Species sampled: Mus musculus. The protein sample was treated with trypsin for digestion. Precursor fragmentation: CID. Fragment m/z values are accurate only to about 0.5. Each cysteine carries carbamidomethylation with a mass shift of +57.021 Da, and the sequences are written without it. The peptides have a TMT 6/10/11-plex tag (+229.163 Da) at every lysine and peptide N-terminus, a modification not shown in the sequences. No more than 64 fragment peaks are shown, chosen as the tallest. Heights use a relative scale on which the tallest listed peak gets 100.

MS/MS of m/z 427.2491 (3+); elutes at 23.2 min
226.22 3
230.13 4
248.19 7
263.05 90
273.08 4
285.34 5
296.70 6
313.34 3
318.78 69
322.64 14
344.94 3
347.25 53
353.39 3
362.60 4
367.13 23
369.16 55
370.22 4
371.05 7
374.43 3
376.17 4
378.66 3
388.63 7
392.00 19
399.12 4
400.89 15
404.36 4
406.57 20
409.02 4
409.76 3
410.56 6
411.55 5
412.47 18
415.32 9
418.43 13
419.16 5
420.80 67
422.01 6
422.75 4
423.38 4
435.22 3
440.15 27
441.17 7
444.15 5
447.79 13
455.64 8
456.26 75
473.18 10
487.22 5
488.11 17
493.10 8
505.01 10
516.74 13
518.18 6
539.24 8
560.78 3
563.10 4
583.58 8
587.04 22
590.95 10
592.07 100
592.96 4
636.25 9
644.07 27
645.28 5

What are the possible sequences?
AASQGPVAPPR
Confidence: firm, 99%
Not ruled out: none close

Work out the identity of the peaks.
273.08  a1
318.78  y6++
322.64  b5++
347.25  y7++
369.16  y3
370.22  y3 13C
420.80  b7++
440.15  y4
456.26  b8++
505.01  b9++
539.24  y5
636.25  y6

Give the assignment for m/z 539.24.
m/z: 539.24 | Ion: y5 | Description: the last 5 residues (VAPPR), charge 1+

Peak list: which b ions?
b5, b7, b8 and b9.

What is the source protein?
Transmembrane protein 74B (Tmem74b, Q8BRL3), residues 81 to 91.

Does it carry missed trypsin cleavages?
Count: 0.